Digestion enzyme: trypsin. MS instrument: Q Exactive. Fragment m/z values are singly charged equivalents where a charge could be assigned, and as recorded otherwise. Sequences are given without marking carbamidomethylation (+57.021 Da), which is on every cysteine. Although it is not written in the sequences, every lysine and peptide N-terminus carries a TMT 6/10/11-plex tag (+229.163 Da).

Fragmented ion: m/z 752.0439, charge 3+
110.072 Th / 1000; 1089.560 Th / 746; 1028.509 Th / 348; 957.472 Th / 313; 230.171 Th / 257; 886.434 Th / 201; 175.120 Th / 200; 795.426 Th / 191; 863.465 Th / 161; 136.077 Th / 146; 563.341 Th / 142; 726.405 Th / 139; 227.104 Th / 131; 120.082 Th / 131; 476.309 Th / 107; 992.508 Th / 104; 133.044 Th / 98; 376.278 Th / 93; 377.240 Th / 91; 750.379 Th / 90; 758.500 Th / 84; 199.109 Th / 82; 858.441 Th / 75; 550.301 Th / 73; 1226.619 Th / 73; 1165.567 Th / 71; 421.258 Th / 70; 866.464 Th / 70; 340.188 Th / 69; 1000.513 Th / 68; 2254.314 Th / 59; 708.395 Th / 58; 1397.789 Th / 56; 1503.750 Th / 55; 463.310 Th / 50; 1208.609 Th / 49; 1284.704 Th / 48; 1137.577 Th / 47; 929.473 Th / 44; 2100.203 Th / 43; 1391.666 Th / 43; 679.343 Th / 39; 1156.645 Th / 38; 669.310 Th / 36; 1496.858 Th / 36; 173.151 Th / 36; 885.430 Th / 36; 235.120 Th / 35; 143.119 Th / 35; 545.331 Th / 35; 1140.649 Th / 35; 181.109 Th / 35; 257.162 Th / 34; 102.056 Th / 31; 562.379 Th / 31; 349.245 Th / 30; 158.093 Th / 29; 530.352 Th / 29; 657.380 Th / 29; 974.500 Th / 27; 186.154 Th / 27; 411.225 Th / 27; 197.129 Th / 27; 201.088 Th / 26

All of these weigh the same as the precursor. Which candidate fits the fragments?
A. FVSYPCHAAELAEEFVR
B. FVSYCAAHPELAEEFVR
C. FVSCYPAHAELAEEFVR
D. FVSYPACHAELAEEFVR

The answer is B. Ion types: b and y; matched: 12 for A, 18 for B, 12 for C and 12 for D.

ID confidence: 0.99
Annotation: {"175.120": "y(1)", "421.258": "y(3)", "550.301": "y(4)", "679.343": "y(5)", "750.379": "y(6)", "863.465": "y(7)", "992.508": "y(8)", "1089.560": "y(9)", "1226.619": "y(10)", "377.240": "b(1)", "476.309": "b(2)", "563.341": "b(3)", "726.405": "b(4)", "886.434": "b(5)", "957.472": "b(6)", "1028.509": "b(7)", "1165.567": "b(8)", "1391.666": "b(10)", "158.093": "y(1)-NH3", "257.162": "y(2)-NH3", "974.500": "y(8)-H2O", "1208.609": "y(10)-H2O", "545.331": "b(3)-H2O", "708.395": "b(4)-H2O", "349.245": "a(1)", "858.441": "a(5)", "929.473": "a(6)", "1000.513": "a(7)", "1137.577": "a(8)", "199.109": "int. PE-CO", "201.088": "int. AE", "227.104": "int. PE", "235.120": "int. HP", "340.188": "int. PEL", "411.225": "int. PELA", "669.310": "int. PELAEE", "102.056": "imm E", "110.072": "imm H", "120.082": "imm F", "133.044": "imm C(cam)", "136.077": "imm Y", "230.171": "whole tag"}